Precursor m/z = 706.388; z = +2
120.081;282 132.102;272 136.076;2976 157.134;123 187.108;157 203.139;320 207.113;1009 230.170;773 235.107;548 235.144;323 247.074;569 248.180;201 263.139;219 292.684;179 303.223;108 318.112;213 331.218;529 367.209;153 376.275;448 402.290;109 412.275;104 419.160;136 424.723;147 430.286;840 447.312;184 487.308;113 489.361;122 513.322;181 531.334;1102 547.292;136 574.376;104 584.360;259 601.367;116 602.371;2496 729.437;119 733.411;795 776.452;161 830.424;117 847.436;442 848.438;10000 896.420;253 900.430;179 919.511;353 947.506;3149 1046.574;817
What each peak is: 132.102 y1, 136.076 immonium Y, 203.139 y2, 207.113 internal-YA-CO, 230.170 tag ion, 235.107 internal-YA, 235.144 internal-VY-CO, 247.074 internal-MD, 263.139 internal-VY, 303.223 a1, 318.112 internal-AMD, 331.218 b1, 402.290 a2, 412.275 b2-H2O, 419.160 internal-TAMD, 430.286 b2, 513.322 b3-H2O, 531.334 b3, 574.376 a4, 584.360 b4-H2O, 602.371 b4, 733.411 b5, 830.424 b6-H2O, 848.438 b6, 919.511 a7, 947.506 b7, 1046.574 b8
Leading candidate: [TMT6plex]-TVTAMDVVYAL (confidence 0.99)
Formula: C61[13C]4H107N12[15N]O19S | Calculated monoisotopic mass: 1410.7631 Da | Intensity explained: 89% | Bonds covered: 10 of 10 | Species: Homo sapiens | Observed mass: 1410.761 Da | Cleavage: one end was not made by the enzyme

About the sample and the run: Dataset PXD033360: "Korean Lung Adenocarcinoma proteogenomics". Organism(s): Homo sapiens. Sample conditions: material: lung tissue; clinical group: never-smoker lung adenocarcinoma without EGFR or ALK alteration; extract: tryptic peptides, high-pH reversed-phase fraction, global proteome; fraction: 20. The digest was prepared with trypsin. Mass spectrometer Q Exactive, fragmentation HCD.